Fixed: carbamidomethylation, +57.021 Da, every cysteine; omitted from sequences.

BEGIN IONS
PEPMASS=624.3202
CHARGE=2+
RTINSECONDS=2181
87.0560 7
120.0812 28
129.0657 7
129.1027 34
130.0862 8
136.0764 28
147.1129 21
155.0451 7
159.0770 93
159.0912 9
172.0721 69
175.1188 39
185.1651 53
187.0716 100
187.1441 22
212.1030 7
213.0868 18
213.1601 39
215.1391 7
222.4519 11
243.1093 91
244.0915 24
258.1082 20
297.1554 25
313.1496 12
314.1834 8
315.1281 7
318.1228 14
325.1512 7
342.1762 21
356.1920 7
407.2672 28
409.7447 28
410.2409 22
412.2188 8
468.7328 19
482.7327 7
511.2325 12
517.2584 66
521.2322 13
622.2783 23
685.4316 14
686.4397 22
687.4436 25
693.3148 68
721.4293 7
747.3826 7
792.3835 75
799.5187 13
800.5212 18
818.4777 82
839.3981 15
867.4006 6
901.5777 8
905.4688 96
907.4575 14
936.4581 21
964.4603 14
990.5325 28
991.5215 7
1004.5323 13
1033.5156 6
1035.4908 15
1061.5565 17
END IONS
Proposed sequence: DAAGDPNTVFLK [strong]
Modifications: none
Calculated monoisotopic mass: 1246.6194 Da
Intensity explained: 33%
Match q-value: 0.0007
Protein: N-acetyltransferase domain-containing protein (BJF96_g5427, A0A2J8FJE8)
Residues: 68-79
Taxon: Verticillium dahliae
Labelled peaks: 147.11 y1; 407.27 y3; 721.43 y6; 818.48 y7; 409.74 y7^2; 990.53 y9; 1061.56 y10; 187.07 b2; 258.11 b3; 315.13 b4; 129.10 y1-18; 130.09 y1-17; 159.08 a2; 244.09 internal AGD; 313.15 internal PNT; 412.22 internal PNTV; 87.06 N immonium; 120.08 F immonium
Probably co-isolated: GNAVLVATWCR (2+, m/z 623.82): 172.07 b2; 175.12 y1; 243.11 b3; 342.18 b4; 521.23 y3; 622.28 y4; 693.31 y5; 792.38 y6; 905.47 y7; 1004.53 y8

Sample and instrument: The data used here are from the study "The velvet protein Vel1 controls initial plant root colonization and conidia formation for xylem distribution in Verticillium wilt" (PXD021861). The sample analysed here came from Verticillium dahliae JR2. Sample details: strain: JR2; material: vegetative mycelium; medium: potato dextrose medium; time: 72 h growth; extract: GFP-Trap affinity pull-down eluate. Protease: trypsin. Run on Q Exactive HF, fragmented with HCD.